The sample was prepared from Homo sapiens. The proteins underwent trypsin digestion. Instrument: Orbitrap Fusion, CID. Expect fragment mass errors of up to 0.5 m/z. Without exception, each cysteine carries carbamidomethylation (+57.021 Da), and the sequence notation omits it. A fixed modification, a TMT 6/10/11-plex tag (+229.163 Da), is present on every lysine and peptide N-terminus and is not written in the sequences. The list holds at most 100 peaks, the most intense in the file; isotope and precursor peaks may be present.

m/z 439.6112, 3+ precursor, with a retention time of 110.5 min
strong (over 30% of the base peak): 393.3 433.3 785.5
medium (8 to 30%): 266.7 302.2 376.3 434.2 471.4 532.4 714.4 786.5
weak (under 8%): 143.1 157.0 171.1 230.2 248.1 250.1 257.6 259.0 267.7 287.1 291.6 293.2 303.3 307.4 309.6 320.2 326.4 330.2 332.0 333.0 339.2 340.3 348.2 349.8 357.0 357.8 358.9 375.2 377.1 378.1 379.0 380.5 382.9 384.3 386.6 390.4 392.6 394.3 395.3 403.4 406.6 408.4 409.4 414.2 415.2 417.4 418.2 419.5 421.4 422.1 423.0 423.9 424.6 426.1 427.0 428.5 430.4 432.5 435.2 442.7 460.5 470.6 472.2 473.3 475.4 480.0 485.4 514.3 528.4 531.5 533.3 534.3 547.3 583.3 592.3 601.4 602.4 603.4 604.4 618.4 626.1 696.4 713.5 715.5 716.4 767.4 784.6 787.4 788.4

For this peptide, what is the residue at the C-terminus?
K, lysine.

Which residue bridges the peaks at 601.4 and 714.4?
That is a gap of 113.0, so it matches leucine or isoleucine (L/I) (residue mass 113.1).

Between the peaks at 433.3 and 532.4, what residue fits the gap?
The gap equals 99.1 and corresponds to valine (V), which has a residue mass of 99.1.

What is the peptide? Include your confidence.
1) EELLAVGK - 99%

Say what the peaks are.
376.3: y_1; 433.3: y_2; 532.4: y_3; 266.7: y_3 2+; 603.4: y_4; 302.2: y_4 2+; 601.4: b_3; 714.4: b_4; 357.8: b_4 2+; 785.5: b_5; 393.3: b_5 2+; 377.1: y_1 iso1; 434.2: y_2 iso1; 533.3: y_3 iso1; 602.4: b_3 iso1; 604.4: y_4 iso1; 715.5: b_4 iso1; 786.5: b_5 iso1

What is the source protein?
Proliferation marker protein Ki-67 (MKI67, P46013), residues 1036 to 1043.

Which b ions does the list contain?
b3, b4 and b5.